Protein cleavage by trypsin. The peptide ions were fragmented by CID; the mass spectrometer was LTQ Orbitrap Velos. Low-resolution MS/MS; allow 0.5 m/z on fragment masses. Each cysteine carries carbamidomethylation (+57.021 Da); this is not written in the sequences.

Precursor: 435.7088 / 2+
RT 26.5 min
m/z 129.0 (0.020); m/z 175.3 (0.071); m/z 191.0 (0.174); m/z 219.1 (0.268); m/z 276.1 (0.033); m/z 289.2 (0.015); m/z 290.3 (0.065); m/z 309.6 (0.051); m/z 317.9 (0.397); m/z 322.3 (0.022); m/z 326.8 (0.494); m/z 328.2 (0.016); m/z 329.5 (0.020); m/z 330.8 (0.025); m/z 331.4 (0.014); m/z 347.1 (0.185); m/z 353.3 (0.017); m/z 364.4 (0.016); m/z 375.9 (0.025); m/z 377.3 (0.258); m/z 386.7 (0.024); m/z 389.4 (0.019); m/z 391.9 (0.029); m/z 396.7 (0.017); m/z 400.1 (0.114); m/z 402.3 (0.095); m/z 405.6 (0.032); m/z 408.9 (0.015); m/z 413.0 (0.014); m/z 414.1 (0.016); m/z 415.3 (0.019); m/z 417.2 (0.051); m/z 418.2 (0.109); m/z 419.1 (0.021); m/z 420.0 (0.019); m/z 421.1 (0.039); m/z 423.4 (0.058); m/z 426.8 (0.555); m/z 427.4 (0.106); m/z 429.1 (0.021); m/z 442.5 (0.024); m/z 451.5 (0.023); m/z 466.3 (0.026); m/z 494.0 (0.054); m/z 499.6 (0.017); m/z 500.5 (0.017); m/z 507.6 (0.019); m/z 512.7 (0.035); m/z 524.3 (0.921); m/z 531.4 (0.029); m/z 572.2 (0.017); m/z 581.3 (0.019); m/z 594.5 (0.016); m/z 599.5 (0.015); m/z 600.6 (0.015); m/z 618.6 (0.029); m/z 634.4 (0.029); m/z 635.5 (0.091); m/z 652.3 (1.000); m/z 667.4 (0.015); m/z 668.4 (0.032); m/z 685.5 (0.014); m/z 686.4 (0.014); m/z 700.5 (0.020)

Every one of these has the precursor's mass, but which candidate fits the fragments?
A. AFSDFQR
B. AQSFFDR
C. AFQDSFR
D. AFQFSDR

AFQFSDR, choice D.

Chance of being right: 99%
Peaks accounted for: 175.3 y1+, 191.0 a2+, 219.1 b2+, 290.3 y2+, 317.9 y5-H2O++, 326.8 y5++, 347.1 b3+, 377.3 y3+, 400.1 y6++, 426.8 precursor-H2O++, 466.3 a4+, 524.3 y4+, 634.4 y5-H2O+, 635.5 y5-NH3+, 652.3 y5+